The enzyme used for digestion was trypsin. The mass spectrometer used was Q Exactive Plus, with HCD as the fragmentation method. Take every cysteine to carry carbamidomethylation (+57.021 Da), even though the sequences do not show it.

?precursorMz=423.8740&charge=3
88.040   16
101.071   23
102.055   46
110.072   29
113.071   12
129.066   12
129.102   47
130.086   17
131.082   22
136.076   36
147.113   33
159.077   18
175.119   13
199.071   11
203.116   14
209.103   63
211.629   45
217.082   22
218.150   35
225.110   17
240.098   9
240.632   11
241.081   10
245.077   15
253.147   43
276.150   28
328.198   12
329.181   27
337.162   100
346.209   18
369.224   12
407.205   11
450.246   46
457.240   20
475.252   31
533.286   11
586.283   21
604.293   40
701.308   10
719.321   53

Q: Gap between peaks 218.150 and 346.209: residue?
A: It works out to 128.059, which fits glutamine (Q) (residue mass 128.059).

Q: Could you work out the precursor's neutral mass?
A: It comes to 1268.600 Da, via (m/z − 1.00728) × 3.

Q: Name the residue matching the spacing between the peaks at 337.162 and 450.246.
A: Taking the difference yields 113.084, in agreement with leucine or isoleucine (L/I), residue mass 113.084.

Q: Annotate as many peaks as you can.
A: 337.162 = b3, 209.103 = b2, 719.321 = y6, 129.102 = y1-H2O, 450.246 = b4, 102.055 = imm E, 604.293 = y5, 218.150 = y2, 147.113 = y1, 475.252 = y4, 110.072 = imm H, 276.150 = b5++, 329.181 = y3-NH3, 101.071 = imm Q, 217.082 = internal TD, 586.283 = y5-H2O, 457.240 = y4-H2O, 346.209 = y3, 130.086 = y1-NH3, 88.040 = imm D, 245.077 = internal DE, 328.198 = y3-H2O, 533.286 = b5-H2O, 199.071 = internal TD-H2O, 701.308 = y6-H2O

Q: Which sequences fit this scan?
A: AHQLTDEEQAK - very high